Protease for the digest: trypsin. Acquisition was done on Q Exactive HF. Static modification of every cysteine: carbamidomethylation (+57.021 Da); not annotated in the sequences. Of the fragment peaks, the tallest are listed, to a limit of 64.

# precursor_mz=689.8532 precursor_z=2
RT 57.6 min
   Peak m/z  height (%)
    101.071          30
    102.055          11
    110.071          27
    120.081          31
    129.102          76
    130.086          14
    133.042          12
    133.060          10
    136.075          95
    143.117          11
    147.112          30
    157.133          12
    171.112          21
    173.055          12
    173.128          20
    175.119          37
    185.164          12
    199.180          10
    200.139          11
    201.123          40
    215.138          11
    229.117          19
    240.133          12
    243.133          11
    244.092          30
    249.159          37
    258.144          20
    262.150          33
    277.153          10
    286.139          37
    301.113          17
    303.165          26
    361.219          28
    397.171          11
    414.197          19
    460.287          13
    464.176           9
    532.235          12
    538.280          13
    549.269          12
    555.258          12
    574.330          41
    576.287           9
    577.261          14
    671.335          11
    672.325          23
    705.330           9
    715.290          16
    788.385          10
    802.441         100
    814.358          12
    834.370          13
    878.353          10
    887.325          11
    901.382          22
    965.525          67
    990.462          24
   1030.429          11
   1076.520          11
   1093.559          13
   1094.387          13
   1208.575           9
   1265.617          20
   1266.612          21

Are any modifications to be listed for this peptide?
None to report.

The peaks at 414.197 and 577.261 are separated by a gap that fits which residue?
Observed 163.064, residue mass 163.063, matched to tyrosine (Y).

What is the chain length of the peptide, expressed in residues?
12 amino acid residues.

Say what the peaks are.
y1 at 175.12 | y2 at 262.15 | y3 at 361.22 | y4 at 460.29 | y5 at 574.33 | y7 at 802.44 | y9 at 1093.56 | y11 at 1265.62 | b2 at 171.11 | b3 at 286.14 | b4 at 414.20 | b5 at 577.26 | y9-H2O^2 at 538.28 | b4-NH3 at 397.17 | a2 at 143.12 | a3 at 258.14 | a5 at 549.27 | int GD at 173.06 | int LD-CO at 201.12 | int LD at 229.12 | int DQ at 244.09 | int YL-CO at 249.16 | int YL at 277.15 | int GDQ at 301.11 | int GDQY at 464.18 | Imm-Q at 101.07 | Imm-Y at 136.08 | y11 isotope at 1266.61

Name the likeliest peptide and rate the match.
#1 LGDQYLDNVVSR, almost certain, 99%

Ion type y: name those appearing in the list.
y1, y2, y3, y4, y5, y7, y9 and y11.

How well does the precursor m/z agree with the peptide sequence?
Computed m/z 689.8517, giving +2.2 ppm error.